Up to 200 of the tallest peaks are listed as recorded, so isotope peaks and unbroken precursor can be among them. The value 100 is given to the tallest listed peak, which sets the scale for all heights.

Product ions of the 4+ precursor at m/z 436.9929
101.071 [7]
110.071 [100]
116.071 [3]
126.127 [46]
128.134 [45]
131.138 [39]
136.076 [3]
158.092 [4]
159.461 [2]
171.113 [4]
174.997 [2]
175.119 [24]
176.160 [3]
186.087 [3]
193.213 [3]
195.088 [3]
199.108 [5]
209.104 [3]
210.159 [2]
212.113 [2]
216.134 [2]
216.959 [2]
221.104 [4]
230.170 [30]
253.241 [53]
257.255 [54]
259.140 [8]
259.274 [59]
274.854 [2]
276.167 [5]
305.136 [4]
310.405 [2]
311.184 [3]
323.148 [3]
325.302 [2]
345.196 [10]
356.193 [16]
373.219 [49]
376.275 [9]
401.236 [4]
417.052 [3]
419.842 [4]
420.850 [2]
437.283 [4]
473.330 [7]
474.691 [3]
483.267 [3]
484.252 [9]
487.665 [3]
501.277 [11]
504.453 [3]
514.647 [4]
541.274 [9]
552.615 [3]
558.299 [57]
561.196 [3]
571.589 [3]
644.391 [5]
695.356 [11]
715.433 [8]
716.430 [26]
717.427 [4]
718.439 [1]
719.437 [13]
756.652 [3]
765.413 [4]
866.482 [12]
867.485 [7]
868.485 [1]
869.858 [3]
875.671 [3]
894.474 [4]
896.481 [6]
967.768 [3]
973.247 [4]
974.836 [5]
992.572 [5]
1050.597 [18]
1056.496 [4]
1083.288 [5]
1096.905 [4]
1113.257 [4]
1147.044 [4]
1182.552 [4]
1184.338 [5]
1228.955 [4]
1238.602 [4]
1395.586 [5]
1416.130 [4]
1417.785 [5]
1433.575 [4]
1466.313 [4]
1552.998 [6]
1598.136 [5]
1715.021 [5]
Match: (tmt)-DYK(tmt)GQHGQPTR
Confidence: 0.99
PTMs: a TMT 6/10/11-plex tag on the N-terminus and a TMT 6/10/11-plex tag on K3; Precursor mass error: +0.2 ppm; Matched intensity: 53%; Backbone bonds with an ion: 7 of 10; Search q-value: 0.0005; Species: Mytilus galloprovincialis; Precursor neutral mass: 1743.942 Da
Assigned peaks:
y1: 175.119
y2: 276.167
y3: 373.219
y4: 501.277
y5: 558.299
y6: 695.356
b1: 345.196
b5: 1050.597
y1-NH3: 158.092
y2-NH3: 259.140
y3-NH3: 356.193
y4-H2O: 483.267
y4-NH3: 484.252
y5-NH3: 541.274
int PT-CO: 171.113
int GQ: 186.087
int HG: 195.088
int PT: 199.108
int GQH: 323.148
imm Q: 101.071
imm H: 110.071
imm Y: 136.076
whole tag: 230.170
tag reporter: 126.127
tag reporter: 128.134
tag reporter: 131.138

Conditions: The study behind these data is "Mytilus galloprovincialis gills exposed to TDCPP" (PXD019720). Organism(s): Mytilus galloprovincialis. Proteins were cut into peptides with trypsin. Instrument for these spectra: LTQ Orbitrap Elite.